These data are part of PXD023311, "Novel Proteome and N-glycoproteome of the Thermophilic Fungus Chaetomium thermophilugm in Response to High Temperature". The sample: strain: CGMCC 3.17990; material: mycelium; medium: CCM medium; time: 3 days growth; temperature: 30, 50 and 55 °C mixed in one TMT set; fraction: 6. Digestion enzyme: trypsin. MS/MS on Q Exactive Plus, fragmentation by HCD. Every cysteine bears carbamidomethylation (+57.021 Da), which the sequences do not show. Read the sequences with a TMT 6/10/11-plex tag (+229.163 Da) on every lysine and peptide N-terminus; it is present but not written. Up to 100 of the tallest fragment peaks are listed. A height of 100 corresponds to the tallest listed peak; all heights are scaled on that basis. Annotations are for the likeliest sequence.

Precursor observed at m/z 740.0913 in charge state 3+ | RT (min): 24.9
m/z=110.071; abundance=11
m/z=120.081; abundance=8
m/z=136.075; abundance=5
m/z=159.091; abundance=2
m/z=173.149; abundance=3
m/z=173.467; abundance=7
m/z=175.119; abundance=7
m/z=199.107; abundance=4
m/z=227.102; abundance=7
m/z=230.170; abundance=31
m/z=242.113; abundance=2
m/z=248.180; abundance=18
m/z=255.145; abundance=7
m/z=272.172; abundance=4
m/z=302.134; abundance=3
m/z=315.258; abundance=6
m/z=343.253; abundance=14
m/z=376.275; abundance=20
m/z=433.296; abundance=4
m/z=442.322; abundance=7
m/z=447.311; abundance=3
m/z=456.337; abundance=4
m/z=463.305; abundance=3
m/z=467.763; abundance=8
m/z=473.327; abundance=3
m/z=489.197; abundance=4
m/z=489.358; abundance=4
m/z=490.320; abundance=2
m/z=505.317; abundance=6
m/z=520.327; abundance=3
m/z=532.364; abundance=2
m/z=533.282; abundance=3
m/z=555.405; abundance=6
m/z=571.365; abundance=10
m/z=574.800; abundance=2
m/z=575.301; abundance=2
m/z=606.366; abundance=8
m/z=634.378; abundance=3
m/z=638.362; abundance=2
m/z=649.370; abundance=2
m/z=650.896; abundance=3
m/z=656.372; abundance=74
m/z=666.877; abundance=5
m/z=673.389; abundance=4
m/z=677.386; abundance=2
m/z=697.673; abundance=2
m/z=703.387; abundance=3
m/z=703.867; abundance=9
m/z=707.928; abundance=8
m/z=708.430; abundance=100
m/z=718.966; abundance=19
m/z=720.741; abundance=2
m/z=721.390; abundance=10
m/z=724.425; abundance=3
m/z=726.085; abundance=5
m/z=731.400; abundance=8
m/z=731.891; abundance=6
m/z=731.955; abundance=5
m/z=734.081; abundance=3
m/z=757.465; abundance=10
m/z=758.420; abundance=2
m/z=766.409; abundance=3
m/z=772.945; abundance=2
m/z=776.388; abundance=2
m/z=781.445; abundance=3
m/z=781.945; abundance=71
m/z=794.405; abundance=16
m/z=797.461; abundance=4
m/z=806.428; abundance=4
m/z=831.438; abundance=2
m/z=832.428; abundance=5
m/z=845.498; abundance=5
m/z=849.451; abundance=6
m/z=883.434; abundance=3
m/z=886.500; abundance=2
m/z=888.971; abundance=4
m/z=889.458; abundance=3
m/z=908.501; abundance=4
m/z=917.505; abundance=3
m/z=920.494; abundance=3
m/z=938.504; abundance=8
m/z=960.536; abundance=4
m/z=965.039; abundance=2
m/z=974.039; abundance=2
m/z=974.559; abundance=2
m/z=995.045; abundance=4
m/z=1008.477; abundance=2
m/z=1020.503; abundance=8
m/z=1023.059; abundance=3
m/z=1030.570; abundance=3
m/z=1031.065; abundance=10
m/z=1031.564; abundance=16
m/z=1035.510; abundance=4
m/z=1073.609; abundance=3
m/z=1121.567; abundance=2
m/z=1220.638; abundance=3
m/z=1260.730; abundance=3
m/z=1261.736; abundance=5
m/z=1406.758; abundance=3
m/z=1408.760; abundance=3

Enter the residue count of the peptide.
It contains 16 residues.

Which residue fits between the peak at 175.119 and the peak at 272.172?
Gap: 97.053 | Match: proline (P) | Residue mass: 97.053

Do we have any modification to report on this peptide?
No reportable modification.

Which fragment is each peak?
175.119 (y_1 +R); 272.172 (y_2 +P); 656.372 (y_6); 638.362 (y_9++ +KFD); 666.877 (y_10++ +G); 731.400 (y_11++ +E); 832.428 (y_13++ +SD); 888.971 (y_14++ +I); 938.504 (y_15++ +V); 343.253 (b_1 +I); 442.322 (b_2 +V); 555.405 (b_3 +I); 757.465 (b_5 +SD); 886.500 (b_6 +E); 650.896 (b_8++ +GK); 724.425 (b_9++ +F); 781.945 (b_10++ +D); 917.505 (b_13++ +PSS); 974.039 (b_14++ +I); 255.145 (y_2-NH3); 772.945 (b_10-H2O++); 908.501 (b_13-H2O++); 965.039 (b_14-H2O++); 315.258 (a_1); 734.081 (precursor-H2O+++); 677.386 (int GKFD); 120.081 (imm F); 230.170 (cleaved tag)

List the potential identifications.
IVISDEGKFDPSSIPR
Chance of being right: 0.90
Other contenders: none close

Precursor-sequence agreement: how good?
Theory gives m/z 740.0876; the error is then +5.0 ppm.